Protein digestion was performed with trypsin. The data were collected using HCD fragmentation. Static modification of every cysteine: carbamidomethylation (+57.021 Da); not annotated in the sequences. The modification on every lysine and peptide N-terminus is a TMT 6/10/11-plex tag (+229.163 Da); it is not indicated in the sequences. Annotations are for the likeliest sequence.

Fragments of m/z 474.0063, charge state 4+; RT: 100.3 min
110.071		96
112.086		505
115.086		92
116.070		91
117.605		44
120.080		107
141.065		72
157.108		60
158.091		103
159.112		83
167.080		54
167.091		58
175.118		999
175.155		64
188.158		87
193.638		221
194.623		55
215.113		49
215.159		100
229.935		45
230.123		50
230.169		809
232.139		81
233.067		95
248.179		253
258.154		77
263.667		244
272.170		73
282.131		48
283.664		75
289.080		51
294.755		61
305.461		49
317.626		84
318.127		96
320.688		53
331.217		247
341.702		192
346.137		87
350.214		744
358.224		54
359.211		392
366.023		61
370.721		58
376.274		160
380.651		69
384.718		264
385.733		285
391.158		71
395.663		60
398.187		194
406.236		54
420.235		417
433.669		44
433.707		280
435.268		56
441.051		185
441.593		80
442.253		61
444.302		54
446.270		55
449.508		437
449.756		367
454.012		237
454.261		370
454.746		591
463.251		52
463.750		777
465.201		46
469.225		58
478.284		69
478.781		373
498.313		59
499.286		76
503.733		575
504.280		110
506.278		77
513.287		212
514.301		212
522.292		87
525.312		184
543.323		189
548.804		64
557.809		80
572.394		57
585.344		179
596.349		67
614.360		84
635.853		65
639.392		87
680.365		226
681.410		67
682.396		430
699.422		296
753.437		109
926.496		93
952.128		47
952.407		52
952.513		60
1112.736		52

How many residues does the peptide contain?
Its length is 17 residues.

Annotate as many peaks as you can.
175.12 -> y1; 331.22 -> y2; 444.30 -> y3; 699.42 -> y6; 350.21 -> y6(2+); 385.73 -> y7(2+); 435.27 -> y8(2+); 478.78 -> y9(2+); 514.30 -> y10(2+); 193.64 -> b1(2+); 398.19 -> b6(2+); 433.71 -> b7(2+); 469.23 -> b8(2+); 157.11 -> y1-18; 158.09 -> y1-17; 498.31 -> y4-17; 585.34 -> y5-17; 681.41 -> y6-18; 682.40 -> y6-17; 341.70 -> y6-17(2+); 753.44 -> y7-17; 263.67 -> b3-98(2+); 320.69 -> b5-98(2+); 384.72 -> b7-98(2+); 420.24 -> b8-98(2+); 926.50 -> b9-98; 463.75 -> b9-98(2+); 503.73 -> b9-18(2+); 513.29 -> b10-98(2+); 548.80 -> b11-98(2+); 449.51 -> parent-98(4+); 525.31 -> int PSALR; 112.09 -> imm. R-17; 230.17 -> whole tag; 449.76 -> parent-98(4+) M+1

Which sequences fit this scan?
RAS[+79.9663]GGGAASVAPSALRR [99%]